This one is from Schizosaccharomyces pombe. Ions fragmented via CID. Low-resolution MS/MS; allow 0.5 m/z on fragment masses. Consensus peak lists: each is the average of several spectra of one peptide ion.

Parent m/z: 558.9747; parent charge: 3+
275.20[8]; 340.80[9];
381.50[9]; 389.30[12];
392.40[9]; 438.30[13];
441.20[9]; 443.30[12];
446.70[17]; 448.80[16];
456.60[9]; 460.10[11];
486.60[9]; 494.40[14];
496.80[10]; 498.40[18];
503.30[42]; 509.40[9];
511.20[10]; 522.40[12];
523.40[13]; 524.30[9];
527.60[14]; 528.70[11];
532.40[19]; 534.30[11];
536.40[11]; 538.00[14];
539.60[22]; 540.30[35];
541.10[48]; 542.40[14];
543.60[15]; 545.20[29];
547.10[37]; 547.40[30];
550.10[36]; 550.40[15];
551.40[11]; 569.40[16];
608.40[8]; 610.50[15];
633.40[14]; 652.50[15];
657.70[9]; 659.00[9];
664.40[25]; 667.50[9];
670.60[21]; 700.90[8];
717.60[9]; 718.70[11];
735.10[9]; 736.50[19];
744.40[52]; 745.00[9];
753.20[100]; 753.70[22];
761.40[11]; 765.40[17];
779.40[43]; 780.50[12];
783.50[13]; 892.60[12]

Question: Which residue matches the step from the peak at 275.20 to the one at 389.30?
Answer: The separation is 114.10, consistent with asparagine (N) at residue mass 114.04.

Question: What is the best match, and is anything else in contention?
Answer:
#1 AVATLLTLLDGM(+15.99)ANAGK: firm, 99%

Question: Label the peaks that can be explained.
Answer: 275.20 (y3) | 389.30 (y4) | 664.40 (y7) | 779.40 (y8) | 892.60 (y9) | 446.70 (y9^2) | 503.30 (y10^2) | 610.50 (y12^2) | 717.60 (y14^2) | 753.20 (y15^2) | 569.40 (b6) | 670.60 (b7) | 783.50 (b8) | 392.40 (b8^2) | 608.40 (b12^2) | 700.90 (b14^2) | 736.50 (b15^2) | 652.50 (b7-H2O) | 780.50 (y8 isotope)

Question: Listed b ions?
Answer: b6, b7, b8, b12, b14 and b15.

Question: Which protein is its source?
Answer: ATPase family gene 2 protein (afg2, O60058), residues 399 to 415.

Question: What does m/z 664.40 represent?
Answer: You are looking at y7 at m/z 664.40, which corresponds to the last 7 residues (GMANAGK), charge 1+.

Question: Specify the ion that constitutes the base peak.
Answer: At m/z 753.20 the ion is y15^2, which denotes the last 15 residues (ATLLTLLDGMANAGK), charge 2+.